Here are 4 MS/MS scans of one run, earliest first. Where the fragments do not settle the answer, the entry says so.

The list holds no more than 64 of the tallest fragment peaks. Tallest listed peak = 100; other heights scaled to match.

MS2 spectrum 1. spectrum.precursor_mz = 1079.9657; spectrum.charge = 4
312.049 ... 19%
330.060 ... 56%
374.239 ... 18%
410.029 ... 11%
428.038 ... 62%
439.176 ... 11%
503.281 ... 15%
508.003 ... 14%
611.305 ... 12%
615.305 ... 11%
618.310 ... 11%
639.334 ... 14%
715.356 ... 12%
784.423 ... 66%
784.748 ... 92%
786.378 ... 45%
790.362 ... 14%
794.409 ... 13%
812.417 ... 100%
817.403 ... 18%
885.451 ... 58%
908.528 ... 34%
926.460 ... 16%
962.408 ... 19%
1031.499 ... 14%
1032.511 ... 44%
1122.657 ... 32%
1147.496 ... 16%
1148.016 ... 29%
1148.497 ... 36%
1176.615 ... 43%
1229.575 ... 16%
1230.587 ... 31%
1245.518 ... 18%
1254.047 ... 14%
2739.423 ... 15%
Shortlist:
  VLSDSHFVFYNNTTS[+79.9663]PDGAVQHQGDNRTGEGDGDDEQVK at M+1	long shot, 25%
  VLSDSHFVFYNNTTSPDGAVQHQGDNRT[+79.9663]GEGDGDDEQVK at M+1	long shot, 20%
The doubt is over which residue is modified.
Assigned peaks (top candidate): b8 = 885.451 | b7 = 786.378 | b9 = 1032.511 | y9 = 962.408 | y3 = 374.239 | y22-H2O++ = 1147.496 | y4 = 503.281 | y7 = 790.362 | y24-NH3++ = 1254.047 | y5 = 618.310

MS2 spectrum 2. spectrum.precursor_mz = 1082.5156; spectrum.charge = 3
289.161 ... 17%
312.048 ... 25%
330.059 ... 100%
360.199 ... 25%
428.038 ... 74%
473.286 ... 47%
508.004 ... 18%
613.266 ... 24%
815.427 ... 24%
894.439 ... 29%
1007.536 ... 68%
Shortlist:
  HAQEFPLAIWQTGSGTQSNMNMNEVLANR at M+1	likely, 80%
Assigned peaks: b9 = 1007.536 | y4 = 473.286 | b8 = 894.439 | y3 = 360.199 | y7 = 815.427 | b5 = 613.266 | y2 = 289.161

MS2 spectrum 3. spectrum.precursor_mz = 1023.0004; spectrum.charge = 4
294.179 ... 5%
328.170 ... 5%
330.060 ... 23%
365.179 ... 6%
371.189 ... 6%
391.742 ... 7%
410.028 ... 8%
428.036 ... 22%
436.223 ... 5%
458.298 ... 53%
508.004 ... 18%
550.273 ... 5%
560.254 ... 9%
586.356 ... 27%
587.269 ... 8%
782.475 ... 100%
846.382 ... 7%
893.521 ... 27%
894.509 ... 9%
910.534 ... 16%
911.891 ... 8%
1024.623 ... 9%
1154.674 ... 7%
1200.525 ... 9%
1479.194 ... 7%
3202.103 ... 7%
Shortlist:
  YSMPVPMM[+15.9949]NIINGGEHADNNVDIQEFMIQPVGAPTLK at M+2	long shot, 20%
  YSMPVPM[+15.9949]MNIINGGEHADNNVDIQEFMIQPVGAPTLK at M+2	long shot, 20%
  YSMPVPMMNIINGGEHADNNVDIQEFM[+15.9949]IQPVGAPTLK at M+2	long shot, 15%
The doubt is over which residue is modified.
Assigned peaks (top candidate): y8 = 782.475 | y4 = 458.298 | y6 = 586.356 | y9 = 910.534 | b5-H2O = 560.254 | y8++ = 391.742 | y11 = 1154.674 | int. PVP = 294.179 | int. MPV = 328.170

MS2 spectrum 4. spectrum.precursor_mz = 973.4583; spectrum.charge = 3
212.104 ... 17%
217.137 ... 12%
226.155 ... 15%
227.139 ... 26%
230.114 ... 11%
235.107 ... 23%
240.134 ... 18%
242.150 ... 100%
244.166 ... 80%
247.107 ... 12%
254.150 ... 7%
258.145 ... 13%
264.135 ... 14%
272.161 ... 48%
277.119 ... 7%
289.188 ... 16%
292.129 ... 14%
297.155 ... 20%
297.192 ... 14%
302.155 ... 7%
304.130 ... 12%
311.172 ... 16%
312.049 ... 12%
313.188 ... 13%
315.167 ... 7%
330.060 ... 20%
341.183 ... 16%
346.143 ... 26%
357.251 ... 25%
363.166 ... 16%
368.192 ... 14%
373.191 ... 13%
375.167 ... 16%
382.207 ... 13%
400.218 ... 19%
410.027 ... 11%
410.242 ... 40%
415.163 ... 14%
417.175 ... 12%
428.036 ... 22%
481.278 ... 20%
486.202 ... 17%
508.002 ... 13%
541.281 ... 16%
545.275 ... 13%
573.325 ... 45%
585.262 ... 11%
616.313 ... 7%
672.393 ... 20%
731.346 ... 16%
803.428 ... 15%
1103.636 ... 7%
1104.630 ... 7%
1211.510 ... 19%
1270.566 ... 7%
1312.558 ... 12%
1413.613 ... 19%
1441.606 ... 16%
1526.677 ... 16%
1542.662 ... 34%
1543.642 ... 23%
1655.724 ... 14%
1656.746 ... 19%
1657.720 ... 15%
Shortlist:
  SALQYAASVAGLMITTEC[+305.0682]MVTDLPK	toss-up, 40%
Assigned peaks: int. AGL = 242.150 | y2 = 244.166 | b3 = 272.161 | y5 = 573.325 | y11 = 1542.662 | y2-NH3 = 227.139 | y3 = 357.251 | y6 = 672.393 | y8 = 1211.510 | b4 = 400.218 | int. ASV-H2O = 240.134 | int. AAS-H2O = 212.104 | y10 = 1441.606 | int. QYA = 363.166 | y7 = 803.428 | y2-H2O = 226.155 | y12 = 1655.724 | int. ALQ = 313.188 | b5-H2O = 545.275 | int. AGLM = 373.191 | b4-H2O = 382.207 | int. ASV = 258.145 | int. AAS = 230.114 | int. GLM = 302.155 | int. SVAG = 315.167 | b6-H2O = 616.313 | b3-H2O = 254.150

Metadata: The sample was sourced from Klebsiella pneumoniae. Conditions of this sample: extract: phosphopeptide enrichment. Digestion of the proteins employed trypsin. The spectra were recorded on TripleTOF 5600.